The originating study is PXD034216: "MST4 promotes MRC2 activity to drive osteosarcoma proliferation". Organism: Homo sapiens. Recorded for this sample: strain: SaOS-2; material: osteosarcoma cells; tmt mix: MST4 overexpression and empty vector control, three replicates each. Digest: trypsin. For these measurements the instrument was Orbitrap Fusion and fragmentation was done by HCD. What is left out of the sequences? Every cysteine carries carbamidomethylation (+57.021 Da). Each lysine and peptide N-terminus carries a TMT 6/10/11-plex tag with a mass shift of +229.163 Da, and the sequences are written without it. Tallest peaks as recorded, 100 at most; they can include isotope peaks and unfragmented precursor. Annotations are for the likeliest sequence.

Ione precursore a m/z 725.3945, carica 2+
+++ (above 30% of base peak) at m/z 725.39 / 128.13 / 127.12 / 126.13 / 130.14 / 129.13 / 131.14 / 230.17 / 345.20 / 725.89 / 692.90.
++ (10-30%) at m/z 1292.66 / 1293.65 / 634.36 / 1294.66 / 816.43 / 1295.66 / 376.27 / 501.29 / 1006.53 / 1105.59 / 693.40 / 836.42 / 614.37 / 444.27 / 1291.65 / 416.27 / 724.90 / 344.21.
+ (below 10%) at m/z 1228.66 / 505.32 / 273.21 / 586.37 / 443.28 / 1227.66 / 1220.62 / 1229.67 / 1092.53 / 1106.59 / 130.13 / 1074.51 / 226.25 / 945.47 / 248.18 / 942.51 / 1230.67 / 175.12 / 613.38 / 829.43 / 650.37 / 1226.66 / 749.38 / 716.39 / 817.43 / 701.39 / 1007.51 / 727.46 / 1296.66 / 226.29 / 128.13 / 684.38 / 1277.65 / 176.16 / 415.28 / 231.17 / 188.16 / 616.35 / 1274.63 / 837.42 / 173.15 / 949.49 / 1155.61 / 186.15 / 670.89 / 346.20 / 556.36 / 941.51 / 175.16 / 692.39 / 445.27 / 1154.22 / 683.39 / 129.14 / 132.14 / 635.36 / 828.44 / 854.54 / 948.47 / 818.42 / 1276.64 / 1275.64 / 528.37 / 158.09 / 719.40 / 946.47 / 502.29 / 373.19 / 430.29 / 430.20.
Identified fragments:
y_1 +K	376.27
y_2 +E	505.32
y_3 +E	634.36
y_4 +D	749.38
y_5 +S	836.42
y_6 +L	949.49
y_7 +G	1006.53
y_8 +V	1105.59
b_1 +D	345.20
b_2 +V	444.27
b_3 +G	501.29
b_4 +L	614.37
b_5 +S	701.39
b_6 +D	816.43
b_7 +E	945.47
b_8 +E	1074.51
y_3-H2O	616.35
b_5-H2O	683.39
a_2	416.27
a_4	586.37
p-H2O++	716.39
p++	725.39
intact tag	230.17
reporter ion	126.13
reporter ion	127.12
reporter ion	128.13
reporter ion	128.13
reporter ion	129.13
reporter ion	129.14
reporter ion	130.13
reporter ion	130.14
reporter ion	131.14
reporter ion isotope	132.14
intact tag isotope	231.17
b_1 isotope	346.20
b_2 isotope	445.27
b_3 isotope	502.29
y_3 isotope	635.36
p++ isotope	725.89
b_6 isotope	817.43
b_7 isotope	946.47
y_8 isotope	1106.59
Best match: DVGLSDEEK (high)
Elemental formula: C56[13C]8H106N12[15N]2O23
Monoisotopic mass: 1448.7764 Da
Precursor mass error: -1.4 ppm
Bonds covered: 8 of 8
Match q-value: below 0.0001
Protein match: Transmembrane and coiled-coil domain-containing protein 3 (TMCO3, Q6UWJ1)
Order taken from the database: none